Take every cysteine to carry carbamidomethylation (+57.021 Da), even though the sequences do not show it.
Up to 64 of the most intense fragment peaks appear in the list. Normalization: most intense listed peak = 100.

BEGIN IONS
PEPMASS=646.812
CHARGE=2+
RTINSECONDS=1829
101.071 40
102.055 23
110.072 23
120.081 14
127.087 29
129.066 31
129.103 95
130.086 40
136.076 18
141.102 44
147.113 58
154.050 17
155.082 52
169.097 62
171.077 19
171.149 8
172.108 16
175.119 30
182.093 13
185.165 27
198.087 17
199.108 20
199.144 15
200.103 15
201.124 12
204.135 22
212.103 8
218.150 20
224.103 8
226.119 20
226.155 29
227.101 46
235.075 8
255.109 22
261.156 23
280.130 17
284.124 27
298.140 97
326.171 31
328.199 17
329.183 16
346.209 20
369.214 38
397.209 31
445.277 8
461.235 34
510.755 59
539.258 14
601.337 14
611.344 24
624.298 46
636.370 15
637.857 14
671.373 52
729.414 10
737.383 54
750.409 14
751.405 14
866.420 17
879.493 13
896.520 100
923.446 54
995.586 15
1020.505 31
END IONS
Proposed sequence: AGSGPGELYDQAK
Estimated confidence: secure
Chemical formula: C55H85N15O21
Calculated mass: 1291.6044 Da
Bonds covered: 11 of 12
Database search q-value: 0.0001
From protein: ACT domain-containing protein (PANT1444_LOCUS19853, A0A7S0I2V6)
Residues: 659-671
Precursor neutral mass: 1291.609 Da
Residues whose order the peaks leave open: A1-G2
Peak assignments: 101.071 [a2] | 102.055 [imm. E] | 129.066 [b2] | 129.103 [y1-H2O] | 130.086 [y1-NH3] | 136.076 [imm. Y] | 147.113 [y1] | 198.087 [b3-H2O] | 201.124 [y2-NH3] | 212.103 [GPG internal] | 218.150 [y2] | 255.109 [b4-H2O] | 284.124 [PGE internal] | 328.199 [y3-H2O] | 329.183 [y3-NH3] | 346.209 [y3] | 461.235 [y4] | 510.755 [y9++] | 539.258 [y10++] | 624.298 [y5] | 737.383 [y6] | 866.420 [y7] | 923.446 [y8] | 1020.505 [y9]
Likely co-fragmented peptide: APEVPKPELANK, charge 2, m/z 646.87; its peaks: 169.097 [b2] | 261.156 [y2] | 298.140 [b3] | 397.209 [b4] | 445.277 [y4] | 671.373 [y6] | 896.520 [y8] | 995.586 [y9]

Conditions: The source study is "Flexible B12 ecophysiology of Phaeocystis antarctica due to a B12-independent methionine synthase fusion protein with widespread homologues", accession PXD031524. The origin of the sample is Phaeocystis antarctica. The peptides come from proteins digested with trypsin. These spectra were measured on Q Exactive.